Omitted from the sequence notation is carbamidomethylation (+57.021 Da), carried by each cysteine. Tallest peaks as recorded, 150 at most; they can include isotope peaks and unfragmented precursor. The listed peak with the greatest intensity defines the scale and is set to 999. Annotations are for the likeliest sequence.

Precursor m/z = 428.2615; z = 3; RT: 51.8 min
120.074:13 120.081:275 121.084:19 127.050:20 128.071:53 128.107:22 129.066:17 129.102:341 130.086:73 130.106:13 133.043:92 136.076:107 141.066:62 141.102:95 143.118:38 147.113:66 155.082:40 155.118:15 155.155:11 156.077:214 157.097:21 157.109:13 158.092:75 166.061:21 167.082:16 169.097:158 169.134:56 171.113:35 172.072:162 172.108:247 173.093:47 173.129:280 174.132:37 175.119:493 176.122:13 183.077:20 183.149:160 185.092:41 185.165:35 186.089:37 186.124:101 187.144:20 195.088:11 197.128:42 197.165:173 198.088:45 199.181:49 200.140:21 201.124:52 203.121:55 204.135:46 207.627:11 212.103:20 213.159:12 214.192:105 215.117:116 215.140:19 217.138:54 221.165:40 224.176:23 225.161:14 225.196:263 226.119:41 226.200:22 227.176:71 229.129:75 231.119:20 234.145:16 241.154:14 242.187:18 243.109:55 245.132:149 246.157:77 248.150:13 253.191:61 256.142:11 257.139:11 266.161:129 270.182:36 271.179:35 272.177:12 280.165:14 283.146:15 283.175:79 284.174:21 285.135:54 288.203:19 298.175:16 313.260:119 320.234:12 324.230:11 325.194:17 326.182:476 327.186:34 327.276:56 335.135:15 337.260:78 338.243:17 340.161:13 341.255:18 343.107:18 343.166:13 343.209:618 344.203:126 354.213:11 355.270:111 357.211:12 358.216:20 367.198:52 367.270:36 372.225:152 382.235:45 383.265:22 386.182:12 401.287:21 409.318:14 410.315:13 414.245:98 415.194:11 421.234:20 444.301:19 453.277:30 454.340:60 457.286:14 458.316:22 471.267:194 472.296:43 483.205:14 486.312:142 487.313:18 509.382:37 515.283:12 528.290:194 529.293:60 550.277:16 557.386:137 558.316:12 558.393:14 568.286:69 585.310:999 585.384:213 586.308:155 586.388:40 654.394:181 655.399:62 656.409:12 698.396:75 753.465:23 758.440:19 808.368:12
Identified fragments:
- y7, 585.310
- y3, 343.209
- y1, 175.119
- y3-NH3, 326.182
- y3^2+, 172.108
- b5, 585.384
- y5, 471.267
- y6, 528.290
- GGG internal, 172.072
- AP internal, 169.097
- y7 13C, 586.308
- IM internal, 245.132
- b4, 486.312
- a5, 557.386
- IMV internal, 344.203
- b3, 355.270
- a2, 214.192
- y4, 414.245
- AP-CO internal, 141.102
- b3-H2O, 337.260
- y2, 246.157
- y2-NH3, 229.129
- y8, 698.396
- y1-NH3, 158.092
- II internal, 227.176
- y7-NH3, 568.286
- y6 13C, 529.293
- b3-H2O^2+, 169.134
- a3, 327.276
- GGGA internal, 243.109
- IM-CO internal, 217.138
- II-CO internal, 199.181
- GAP internal, 226.119
- b5 13C, 586.388
- IG-CO internal, 143.118
- GGA internal, 186.089
- VIG internal, 270.182
- IG internal, 171.113
- VI-CO internal, 185.165
- y3-NH3 13C, 327.186
- b2-H2O, 224.176
- a4, 458.316
- IIM internal, 358.216
- b2, 242.187
- b4 13C, 487.313
- GA internal, 129.066
- b3-NH3, 338.243
- b2-NH3, 225.161
- IIMV internal, 457.286
- a5 13C, 558.393
- y1 13C, 176.122
- y1-H2O, 157.109
- VI internal, 213.159
- y4^2+, 207.627
Best candidate: KIIMVIGGGAPAR
Confidence: very strong
Mods: none
Monoisotopic mass: 1281.7591 Da
Matched intensity: 56%
Backbone bonds with an ion: 11 of 12
Organism: Treponema denticola

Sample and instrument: Biological source: Treponema denticola ATCC 35405. Sample details: strain: ATCC 35405. Protease: trypsin. Instrument = Q Exactive; fragmentation = HCD.